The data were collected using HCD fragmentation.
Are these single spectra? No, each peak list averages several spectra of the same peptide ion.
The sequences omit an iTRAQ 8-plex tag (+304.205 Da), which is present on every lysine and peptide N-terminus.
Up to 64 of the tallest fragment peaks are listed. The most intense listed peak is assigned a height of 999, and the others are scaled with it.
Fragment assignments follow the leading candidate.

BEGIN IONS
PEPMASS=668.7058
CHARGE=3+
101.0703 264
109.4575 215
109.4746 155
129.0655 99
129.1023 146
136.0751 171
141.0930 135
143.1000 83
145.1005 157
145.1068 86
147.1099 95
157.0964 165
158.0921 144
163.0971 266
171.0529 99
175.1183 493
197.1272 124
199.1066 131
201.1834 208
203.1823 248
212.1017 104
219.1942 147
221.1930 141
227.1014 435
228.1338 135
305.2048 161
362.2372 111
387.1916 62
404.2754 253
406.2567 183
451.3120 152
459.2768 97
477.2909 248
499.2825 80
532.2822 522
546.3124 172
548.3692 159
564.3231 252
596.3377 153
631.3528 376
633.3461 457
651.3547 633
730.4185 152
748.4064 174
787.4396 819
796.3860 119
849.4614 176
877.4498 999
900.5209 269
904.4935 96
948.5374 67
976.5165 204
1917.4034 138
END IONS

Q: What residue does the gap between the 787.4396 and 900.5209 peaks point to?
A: Spacing 113.0813 -> leucine or isoleucine (L/I), residue mass 113.0841.

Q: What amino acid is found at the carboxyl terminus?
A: R = arginine.

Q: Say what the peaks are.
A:
mz,ion
175.1183,y1 +R
532.2822,y6
631.3528,y7 +V
730.4185,y8 +V
787.4396,y9 +G
900.5209,y10 +I
406.2567,b1 +T
477.2909,b2 +A
564.3231,b3 +S
651.3547,b4 +S
748.4064,b5 +P
877.4498,b6 +E
976.5165,b7 +V
158.0921,y1-17
387.1916,y4-17
459.2768,b2-18
546.3124,b3-18
633.3461,b4-18
849.4614,a6
129.0655,internal GA
129.1023,internal GV-28
157.0964,internal GV
199.1066,internal PE-28
227.1014,internal PE
228.1338,internal VQ
101.0703,imm(Q)
305.2048,intact tag

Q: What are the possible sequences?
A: TASSPEVQIGVVGAGTAR (99%)

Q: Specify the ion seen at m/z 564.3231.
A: The ion observed at m/z 564.3231 is b3. It represents the first 3 residues (TAS), charge 1+.

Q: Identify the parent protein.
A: Uroporphyrinogen-III synthase, chloroplastic (UROS, O48721), residues 136 to 153.

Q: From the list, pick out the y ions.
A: y1, y6, y7, y8, y9 and y10.